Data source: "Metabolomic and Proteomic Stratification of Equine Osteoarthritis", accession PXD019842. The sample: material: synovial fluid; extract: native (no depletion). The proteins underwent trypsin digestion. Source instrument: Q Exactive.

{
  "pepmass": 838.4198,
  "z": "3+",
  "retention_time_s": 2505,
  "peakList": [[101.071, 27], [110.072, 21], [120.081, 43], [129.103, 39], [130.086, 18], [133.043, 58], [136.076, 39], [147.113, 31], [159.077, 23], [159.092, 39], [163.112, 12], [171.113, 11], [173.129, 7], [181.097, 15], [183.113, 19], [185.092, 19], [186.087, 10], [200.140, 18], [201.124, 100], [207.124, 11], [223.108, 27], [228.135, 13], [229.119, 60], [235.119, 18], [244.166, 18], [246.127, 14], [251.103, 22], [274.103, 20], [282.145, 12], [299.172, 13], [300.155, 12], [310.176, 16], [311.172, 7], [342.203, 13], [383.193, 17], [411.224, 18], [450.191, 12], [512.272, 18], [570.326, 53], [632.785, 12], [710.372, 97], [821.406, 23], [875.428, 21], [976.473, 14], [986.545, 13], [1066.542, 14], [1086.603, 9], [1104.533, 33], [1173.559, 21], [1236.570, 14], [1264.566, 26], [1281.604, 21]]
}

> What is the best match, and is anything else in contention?
1. DLLFRDDTQC[Carbamidomethyl]LANLQPTTTYK, 0.99

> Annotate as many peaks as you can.
101.07 Imm-Q | 120.08 Imm-F | 129.10 y1-H2O | 130.09 y1-NH3 | 133.04 Imm-C(cam) | 136.08 Imm-Y | 147.11 y1 | 186.09 int. AN | 200.14 int. NL-CO | 201.12 a2 | 228.14 int. NL | 229.12 b2 | 282.15 int. PTT-H2O | 299.17 int. LAN | 300.16 int. PTT | 310.18 y2 | 342.20 b3 | 411.22 y3 | 512.27 y4 | 632.79 b10++ | 710.37 y6 | 821.41 y7-NH3 | 875.43 b7 | 976.47 b8 | 1104.53 b9 | 1236.57 a10 | 1264.57 b10

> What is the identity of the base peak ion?
m/z 201.124 is labelled a2, which refers to the first 2 residues (DL), charge 1+, minus CO.

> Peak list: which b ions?
b2, b3, b7, b8, b9 and b10.